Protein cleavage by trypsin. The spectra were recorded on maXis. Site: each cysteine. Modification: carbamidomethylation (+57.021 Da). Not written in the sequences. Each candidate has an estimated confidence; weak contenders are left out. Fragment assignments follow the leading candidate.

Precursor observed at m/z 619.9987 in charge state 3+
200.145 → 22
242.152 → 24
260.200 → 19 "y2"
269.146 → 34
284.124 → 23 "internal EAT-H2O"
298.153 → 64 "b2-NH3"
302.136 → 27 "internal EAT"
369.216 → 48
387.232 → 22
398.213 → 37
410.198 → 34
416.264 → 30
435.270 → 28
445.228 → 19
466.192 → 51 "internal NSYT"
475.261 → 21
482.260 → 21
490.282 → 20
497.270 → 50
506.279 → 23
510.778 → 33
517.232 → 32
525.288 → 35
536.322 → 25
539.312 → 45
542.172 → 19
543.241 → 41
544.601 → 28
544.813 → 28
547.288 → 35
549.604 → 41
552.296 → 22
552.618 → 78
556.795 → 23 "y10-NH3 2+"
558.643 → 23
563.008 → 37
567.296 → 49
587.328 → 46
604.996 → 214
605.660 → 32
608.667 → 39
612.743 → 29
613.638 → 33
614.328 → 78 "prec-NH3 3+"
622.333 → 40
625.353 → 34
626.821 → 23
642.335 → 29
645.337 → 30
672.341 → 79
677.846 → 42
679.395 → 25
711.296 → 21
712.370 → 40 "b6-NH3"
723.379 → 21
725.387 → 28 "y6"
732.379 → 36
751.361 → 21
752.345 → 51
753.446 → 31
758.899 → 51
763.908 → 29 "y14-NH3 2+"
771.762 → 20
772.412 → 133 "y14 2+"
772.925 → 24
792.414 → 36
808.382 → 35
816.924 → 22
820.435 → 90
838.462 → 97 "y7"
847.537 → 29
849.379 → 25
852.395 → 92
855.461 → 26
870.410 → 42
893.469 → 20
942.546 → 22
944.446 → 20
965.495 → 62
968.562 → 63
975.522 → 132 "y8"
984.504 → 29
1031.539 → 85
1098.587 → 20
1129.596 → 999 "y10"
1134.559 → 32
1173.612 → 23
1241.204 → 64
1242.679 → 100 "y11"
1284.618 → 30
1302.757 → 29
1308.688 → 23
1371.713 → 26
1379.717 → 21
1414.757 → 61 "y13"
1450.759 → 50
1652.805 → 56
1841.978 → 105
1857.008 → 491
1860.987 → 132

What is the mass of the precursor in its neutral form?
Neutral mass = 3 × (m/z − 1.00728) = 1856.974 Da.

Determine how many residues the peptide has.
It has 16 residues.

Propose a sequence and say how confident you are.
WKEATIPGHLNSYTIK [99%]

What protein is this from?
Fibronectin (FN1, P02751), residues 654 to 669.

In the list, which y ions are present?
y2, y6, y7, y8, y10, y11, y13 and y14.

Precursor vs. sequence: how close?
The error is -2.3 ppm relative to the theoretical m/z of 620.0001.